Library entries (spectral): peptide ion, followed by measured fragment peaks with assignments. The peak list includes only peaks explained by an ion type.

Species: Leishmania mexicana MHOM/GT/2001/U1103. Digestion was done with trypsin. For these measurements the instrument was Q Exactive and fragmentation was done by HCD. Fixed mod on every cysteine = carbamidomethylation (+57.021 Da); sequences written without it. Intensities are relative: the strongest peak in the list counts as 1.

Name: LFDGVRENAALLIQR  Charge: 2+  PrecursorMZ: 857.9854
<pre>
m_z=233.165, y=0.19, label=a2
m_z=242.149, y=0.09, label=internal IQ
m_z=261.160, y=0.07, label=b2
m_z=286.151, y=0.22, label=y2-NH3
m_z=303.178, y=0.15, label=y2
m_z=320.126, y=0.08, label=internal FDG
m_z=399.232, y=0.09, label=y3-NH3
m_z=416.263, y=0.11, label=y3
m_z=529.346, y=0.11, label=y4
m_z=642.435, y=0.10, label=y5
m_z=670.394, y=1.00, label=y12^2+
m_z=713.467, y=0.14, label=y6
m_z=784.510, y=0.13, label=y7
m_z=849.477, y=0.10, label=prec-NH3^2+
m_z=898.550, y=0.23, label=y8
m_z=1027.591, y=0.26, label=y9
m_z=1073.539, y=0.26, label=b10
m_z=1158.631, y=0.14, label=a11
m_z=1166.666, y=0.24, label=y10-NH3
m_z=1186.623, y=0.28, label=b11
m_z=1271.716, y=0.18, label=a12
m_z=1299.707, y=0.27, label=b12
m_z=1322.757, y=0.10, label=y12-NH3
m_z=1412.798, y=0.11, label=b13
m_z=1437.784, y=0.11, label=y13-NH3
</pre>
Conf.: firm